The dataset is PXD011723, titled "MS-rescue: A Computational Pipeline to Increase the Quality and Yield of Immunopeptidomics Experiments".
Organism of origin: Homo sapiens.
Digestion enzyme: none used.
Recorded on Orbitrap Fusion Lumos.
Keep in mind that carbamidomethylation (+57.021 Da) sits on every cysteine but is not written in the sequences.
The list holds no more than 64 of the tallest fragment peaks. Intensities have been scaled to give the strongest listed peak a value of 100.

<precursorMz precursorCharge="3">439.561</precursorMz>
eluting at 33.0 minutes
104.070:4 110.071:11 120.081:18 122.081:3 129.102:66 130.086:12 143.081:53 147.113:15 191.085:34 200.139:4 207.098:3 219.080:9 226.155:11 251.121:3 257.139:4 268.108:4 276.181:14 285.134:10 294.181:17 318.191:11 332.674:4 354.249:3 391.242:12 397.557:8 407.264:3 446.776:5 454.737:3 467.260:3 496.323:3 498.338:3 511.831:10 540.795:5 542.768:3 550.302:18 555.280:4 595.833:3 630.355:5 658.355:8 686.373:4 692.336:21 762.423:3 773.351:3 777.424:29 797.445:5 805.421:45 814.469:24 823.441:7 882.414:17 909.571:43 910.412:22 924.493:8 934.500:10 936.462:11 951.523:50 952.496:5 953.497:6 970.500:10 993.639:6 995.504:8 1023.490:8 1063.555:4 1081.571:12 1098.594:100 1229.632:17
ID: SMFHNRHLFK (confidence 99%)
Modifications: none; Formula: C60H89N19O13S; Theoretical neutral mass: 1315.6608 Da; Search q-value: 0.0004; Stretches of unproven order: N5-R6
Annotated peaks:
147.113: y1
294.181: y2
407.264: y3
814.469: y6
951.523: y7
1098.594: y8
1229.632: y9
219.080: b2
773.351: b6
910.412: b7
1023.490: b8
129.102: y1-H2O
130.086: y1-NH3
797.445: y6-NH3
934.500: y7-NH3
1081.571: y8-NH3
191.085: a2
882.414: a7
995.504: a8
257.139: int. FH-CO
285.134: int. FH
555.280: int. FHNR
110.071: immonium H
120.081: immonium F